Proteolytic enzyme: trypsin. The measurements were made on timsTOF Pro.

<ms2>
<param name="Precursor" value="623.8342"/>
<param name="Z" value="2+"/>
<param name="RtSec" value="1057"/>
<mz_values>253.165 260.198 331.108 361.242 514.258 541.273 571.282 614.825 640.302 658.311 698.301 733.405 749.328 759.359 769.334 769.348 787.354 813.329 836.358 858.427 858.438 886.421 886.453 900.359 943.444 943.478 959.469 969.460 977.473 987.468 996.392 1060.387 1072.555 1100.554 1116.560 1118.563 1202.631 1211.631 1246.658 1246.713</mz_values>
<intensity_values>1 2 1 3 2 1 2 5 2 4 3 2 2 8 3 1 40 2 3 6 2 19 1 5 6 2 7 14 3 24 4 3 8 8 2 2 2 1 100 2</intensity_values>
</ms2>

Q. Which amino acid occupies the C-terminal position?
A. K, that is, lysine.

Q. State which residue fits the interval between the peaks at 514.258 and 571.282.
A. A difference of 57.024 is observed; it matches glycine (G), residue mass 57.021.

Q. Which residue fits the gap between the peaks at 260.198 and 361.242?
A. The difference is 101.044, which corresponds to threonine (T), residue mass 101.048.

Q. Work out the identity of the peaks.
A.
y2+: 260.198
y3+: 361.242
y7+: 733.405
y9+: 977.473
b4+: 514.258
b5+: 571.282
b6+: 658.311
b7+: 787.354
b8+: 886.421
b9+: 987.468
b10+: 1100.554
y9-H2O+: 959.469
b2-NH3+: 253.165
b6-H2O+: 640.302
b7-H2O+: 769.348
b9-H2O+: 969.460
a7+: 759.359
a8+: 858.427
a10+: 1072.555
prec-H2O++: 614.825
prec+: 1246.658

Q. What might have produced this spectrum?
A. LRDEGSEVTLK
Confidence: very strong

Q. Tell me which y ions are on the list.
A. y2, y3, y7 and y9.

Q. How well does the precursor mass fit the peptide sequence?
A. Against the calculated m/z of 623.8355, the error is -2.1 ppm.

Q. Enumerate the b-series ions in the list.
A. b4, b5, b6, b7, b8, b9 and b10.